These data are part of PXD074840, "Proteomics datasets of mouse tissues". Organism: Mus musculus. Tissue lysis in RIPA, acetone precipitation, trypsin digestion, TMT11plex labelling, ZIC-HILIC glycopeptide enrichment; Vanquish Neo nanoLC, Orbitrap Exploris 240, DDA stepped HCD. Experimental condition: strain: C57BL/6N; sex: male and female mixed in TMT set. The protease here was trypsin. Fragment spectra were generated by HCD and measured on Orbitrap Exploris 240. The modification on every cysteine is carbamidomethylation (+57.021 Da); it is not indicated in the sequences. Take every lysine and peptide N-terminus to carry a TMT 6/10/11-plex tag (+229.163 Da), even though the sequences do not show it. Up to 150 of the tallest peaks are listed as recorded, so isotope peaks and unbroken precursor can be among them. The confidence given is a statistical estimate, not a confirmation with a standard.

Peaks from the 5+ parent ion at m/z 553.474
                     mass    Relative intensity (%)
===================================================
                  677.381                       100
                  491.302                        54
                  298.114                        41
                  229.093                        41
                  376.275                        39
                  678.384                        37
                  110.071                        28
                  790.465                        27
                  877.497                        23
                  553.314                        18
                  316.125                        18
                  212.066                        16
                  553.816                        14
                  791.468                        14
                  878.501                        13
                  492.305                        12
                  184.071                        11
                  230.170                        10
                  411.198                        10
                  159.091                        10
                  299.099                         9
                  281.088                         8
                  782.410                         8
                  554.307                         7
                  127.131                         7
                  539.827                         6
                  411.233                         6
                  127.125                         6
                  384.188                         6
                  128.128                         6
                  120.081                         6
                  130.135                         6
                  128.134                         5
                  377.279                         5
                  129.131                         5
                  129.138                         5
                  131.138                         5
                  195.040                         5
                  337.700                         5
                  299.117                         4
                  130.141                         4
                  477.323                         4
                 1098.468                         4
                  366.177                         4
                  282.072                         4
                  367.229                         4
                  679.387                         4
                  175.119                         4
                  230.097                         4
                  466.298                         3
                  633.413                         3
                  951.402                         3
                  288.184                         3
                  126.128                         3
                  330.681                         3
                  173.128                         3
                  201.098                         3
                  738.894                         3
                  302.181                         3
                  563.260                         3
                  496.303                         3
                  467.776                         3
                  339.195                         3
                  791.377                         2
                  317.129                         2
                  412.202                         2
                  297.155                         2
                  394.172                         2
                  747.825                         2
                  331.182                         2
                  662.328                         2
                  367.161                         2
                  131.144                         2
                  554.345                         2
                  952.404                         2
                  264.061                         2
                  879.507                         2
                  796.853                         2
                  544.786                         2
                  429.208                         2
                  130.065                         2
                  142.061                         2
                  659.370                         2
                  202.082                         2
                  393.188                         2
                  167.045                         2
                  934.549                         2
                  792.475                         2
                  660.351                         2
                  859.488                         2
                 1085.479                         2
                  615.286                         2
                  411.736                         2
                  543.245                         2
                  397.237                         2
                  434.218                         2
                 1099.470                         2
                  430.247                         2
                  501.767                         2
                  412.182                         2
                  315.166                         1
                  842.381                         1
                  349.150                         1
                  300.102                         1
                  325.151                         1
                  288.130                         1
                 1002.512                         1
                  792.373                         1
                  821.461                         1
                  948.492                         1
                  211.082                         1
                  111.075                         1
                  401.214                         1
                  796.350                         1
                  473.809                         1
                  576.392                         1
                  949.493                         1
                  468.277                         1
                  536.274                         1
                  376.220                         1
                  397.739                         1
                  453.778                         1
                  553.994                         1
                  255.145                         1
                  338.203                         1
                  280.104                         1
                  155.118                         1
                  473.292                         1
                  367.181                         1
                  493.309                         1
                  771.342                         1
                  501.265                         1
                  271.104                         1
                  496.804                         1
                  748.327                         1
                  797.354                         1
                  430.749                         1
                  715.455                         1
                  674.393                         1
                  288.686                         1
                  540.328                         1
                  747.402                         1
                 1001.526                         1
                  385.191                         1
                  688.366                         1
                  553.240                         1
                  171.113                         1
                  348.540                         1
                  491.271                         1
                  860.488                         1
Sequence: HVHAFIHTPTGTHFCEVEQMR (highly likely, 90%)
Chemical formula: C119[13C]4H184N35[15N]O33S2; Theoretical neutral mass: 2762.3372 Da; Backbone bonds with an ion: 15 of 20; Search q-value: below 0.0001; Source protein: Uricase (Uox, P25688); Position in protein: 127-147
Matched peaks:
- 175.119: y1+
- 434.218: y3+
- 563.260: y4+
- 662.328: y5+
- 791.377: y6+
- 951.402: y7+
- 1098.468: y8+
- 747.825: y12++
- 796.350: y13++
- 367.229: b1+
- 466.298: b2+
- 302.181: b3++
- 674.393: b4+
- 337.700: b4++
- 821.461: b5+
- 411.233: b5++
- 934.549: b6+
- 467.776: b6++
- 110.071: imm(H)
- 120.081: imm(F)
- 230.170: intact tag
- 126.128: tag reporter
- 127.125: tag reporter
- 127.131: tag reporter
- 128.128: tag reporter
- 128.134: tag reporter
- 129.131: tag reporter
- 129.138: tag reporter
- 130.135: tag reporter
- 130.141: tag reporter
- 131.138: tag reporter
- 131.144: tag reporter
- 111.075: imm(H) iso1
- 338.203: b4++ iso1
- 411.736: b5++ iso1
- 468.277: b6++ iso1
- 748.327: y12++ iso1
- 792.373: y6+ iso1
- 796.853: y13++ iso1
- 797.354: y13++ iso2
- 952.404: y7+ iso1
- 1099.470: y8+ iso1